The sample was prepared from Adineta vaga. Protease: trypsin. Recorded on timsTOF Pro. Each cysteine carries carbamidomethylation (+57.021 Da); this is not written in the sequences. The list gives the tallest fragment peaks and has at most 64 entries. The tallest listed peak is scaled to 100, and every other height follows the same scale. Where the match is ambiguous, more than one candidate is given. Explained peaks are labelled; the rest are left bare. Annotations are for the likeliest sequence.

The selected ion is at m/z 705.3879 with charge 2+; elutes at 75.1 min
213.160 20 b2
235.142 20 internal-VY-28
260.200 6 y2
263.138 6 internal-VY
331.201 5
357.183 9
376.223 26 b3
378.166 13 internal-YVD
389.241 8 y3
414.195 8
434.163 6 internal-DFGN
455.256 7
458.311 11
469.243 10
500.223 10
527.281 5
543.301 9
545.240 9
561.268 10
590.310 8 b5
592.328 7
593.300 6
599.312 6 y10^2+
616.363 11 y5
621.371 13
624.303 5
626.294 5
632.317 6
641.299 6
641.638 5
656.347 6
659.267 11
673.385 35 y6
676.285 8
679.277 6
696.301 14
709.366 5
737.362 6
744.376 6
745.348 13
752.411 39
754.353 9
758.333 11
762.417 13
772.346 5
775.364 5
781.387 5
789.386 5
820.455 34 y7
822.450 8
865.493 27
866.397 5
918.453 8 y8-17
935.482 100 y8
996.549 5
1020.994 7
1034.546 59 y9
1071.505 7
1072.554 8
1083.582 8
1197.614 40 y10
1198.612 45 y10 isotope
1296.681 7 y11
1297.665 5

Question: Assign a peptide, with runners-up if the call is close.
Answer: IVYVDFGNIEIK
Conf.: very high
Likely interfering peptide: LADNMIMYGLIR [z=2] - b4 414.195, y4 458.311, b5 545.240, y5 621.371, y6 752.411, y7 865.493